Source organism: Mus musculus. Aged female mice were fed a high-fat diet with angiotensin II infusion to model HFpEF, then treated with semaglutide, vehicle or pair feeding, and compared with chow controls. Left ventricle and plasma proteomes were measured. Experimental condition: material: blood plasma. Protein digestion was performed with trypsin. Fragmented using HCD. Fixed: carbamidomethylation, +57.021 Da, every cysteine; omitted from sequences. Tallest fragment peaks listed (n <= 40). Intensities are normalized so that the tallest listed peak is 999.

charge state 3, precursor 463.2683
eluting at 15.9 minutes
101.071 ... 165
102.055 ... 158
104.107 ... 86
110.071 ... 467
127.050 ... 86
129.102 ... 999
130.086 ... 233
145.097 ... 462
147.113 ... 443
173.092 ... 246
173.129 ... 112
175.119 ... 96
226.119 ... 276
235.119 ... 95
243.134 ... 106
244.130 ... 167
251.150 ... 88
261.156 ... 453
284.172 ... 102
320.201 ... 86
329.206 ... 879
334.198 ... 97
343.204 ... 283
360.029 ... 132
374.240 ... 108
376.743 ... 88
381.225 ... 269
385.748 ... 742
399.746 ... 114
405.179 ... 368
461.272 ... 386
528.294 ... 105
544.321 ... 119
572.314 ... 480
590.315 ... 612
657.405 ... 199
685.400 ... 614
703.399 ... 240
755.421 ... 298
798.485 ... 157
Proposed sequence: AKRSELLESLNK
P(correct): 0.99
PTMs: none
Calculated mass: 1386.7831 Da
Share of listed intensity explained: 52%
Bond coverage: 7 of 11
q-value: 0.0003
Neutral mass: 1386.783 Da
Peaks accounted for: 102.055 -> imm(E), 129.102 -> y1-H2O+, 130.086 -> y1-NH3+, 147.113 -> y1+, 244.130 -> y2-NH3+, 261.156 -> y2+, 334.198 -> b6-H2O++, 343.204 -> b6++, 374.240 -> y3+, 399.746 -> b7++, 461.272 -> y4+, 544.321 -> a5+, 572.314 -> b5+, 590.315 -> y5+, 657.405 -> a6+, 685.400 -> b6+, 703.399 -> y6+, 798.485 -> b7+